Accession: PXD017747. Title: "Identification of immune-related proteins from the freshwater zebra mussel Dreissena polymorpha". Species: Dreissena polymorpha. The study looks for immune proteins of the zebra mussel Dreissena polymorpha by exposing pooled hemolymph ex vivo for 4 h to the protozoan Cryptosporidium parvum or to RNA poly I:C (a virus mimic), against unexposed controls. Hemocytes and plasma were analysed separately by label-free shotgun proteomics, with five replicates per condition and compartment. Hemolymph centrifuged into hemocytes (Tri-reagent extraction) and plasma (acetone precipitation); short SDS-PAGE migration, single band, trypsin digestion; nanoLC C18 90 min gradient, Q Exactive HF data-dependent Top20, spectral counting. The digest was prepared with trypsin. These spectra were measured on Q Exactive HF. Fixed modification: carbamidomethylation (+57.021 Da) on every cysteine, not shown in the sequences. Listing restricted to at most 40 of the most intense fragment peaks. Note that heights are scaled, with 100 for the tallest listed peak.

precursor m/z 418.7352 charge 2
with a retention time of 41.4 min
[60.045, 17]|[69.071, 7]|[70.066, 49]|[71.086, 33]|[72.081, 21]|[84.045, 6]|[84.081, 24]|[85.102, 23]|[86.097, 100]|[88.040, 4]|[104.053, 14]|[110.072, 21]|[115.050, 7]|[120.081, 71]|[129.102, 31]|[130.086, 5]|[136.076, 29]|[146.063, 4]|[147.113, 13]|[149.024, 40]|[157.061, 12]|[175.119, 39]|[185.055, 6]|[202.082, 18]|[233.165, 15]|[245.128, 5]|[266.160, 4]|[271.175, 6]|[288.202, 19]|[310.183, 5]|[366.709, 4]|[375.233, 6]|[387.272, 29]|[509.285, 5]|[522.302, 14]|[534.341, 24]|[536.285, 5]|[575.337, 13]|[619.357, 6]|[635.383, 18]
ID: SNTFVIR - highly likely, 95%
Theoretical neutral mass: 835.4552 Da
Intensity explained: 48%
Bonds covered: 5 of 6
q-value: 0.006
From protein: non-specific serine/threonine protein kinase (DPMN_097458, A0A9D4LBT6)
Location: 71-77
Species: Dreissena polymorpha
Precursor neutral mass: 835.456 Da
Annotation:
* 175.119 = y1
* 288.202 = y2
* 387.272 = y3
* 534.341 = y4
* 635.383 = y5
* 202.082 = b2
* 271.175 = y2-NH3
* 366.709 = y6-NH3 2+
* 185.055 = b2-NH3
* 60.045 = a1
* 72.081 = imm. V
* 86.097 = imm. L/I
* 120.081 = imm. F